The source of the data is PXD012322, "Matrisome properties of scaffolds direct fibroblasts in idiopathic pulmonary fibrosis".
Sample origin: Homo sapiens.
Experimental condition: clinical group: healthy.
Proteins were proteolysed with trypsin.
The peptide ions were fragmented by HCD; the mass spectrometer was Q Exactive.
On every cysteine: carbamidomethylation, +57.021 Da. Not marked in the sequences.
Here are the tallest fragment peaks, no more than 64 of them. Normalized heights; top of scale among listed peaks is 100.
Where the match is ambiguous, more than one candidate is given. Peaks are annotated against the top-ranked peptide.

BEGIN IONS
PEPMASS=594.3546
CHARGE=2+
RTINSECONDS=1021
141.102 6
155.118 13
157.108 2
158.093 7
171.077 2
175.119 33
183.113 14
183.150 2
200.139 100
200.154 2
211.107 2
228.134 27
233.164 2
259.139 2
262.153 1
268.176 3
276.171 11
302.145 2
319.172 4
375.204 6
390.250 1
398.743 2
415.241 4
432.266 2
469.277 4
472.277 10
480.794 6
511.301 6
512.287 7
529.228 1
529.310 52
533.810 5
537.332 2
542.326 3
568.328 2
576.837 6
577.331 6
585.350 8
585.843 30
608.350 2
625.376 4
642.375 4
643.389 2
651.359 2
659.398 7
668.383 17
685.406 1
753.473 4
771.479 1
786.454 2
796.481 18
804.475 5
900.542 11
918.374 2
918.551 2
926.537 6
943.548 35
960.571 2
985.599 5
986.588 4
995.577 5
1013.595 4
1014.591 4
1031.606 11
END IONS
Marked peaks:
157.108,y1-H2O
158.093,y1-NH3
175.119,y1
200.139,a2
211.107,b2-NH3
228.134,b2
262.153,y2
276.171,internal FK
302.145,y3-NH3
319.172,y3
375.204,b3
398.743,y7-NH3 2+
472.277,y8-NH3 2+
480.794,y8 2+
511.301,y5-H2O
512.287,y5-NH3
529.310,y5
537.332,y9 2+
585.350,prec-H2O 2+
585.843,prec-NH3 2+
642.375,b5-NH3
659.398,b5
668.383,y6-NH3
685.406,y6
796.481,y7-NH3
943.548,y8-NH3
960.571,y8
985.599,a9
995.577,b9-H2O
1013.595,b9
1014.591,b9 isotope
Possible identities:
1. NIFKRPLGSR | 0.99
PTMs: none
Precursor mass error: +1.0 ppm
Share of listed intensity explained: 75%
Species: Homo sapiens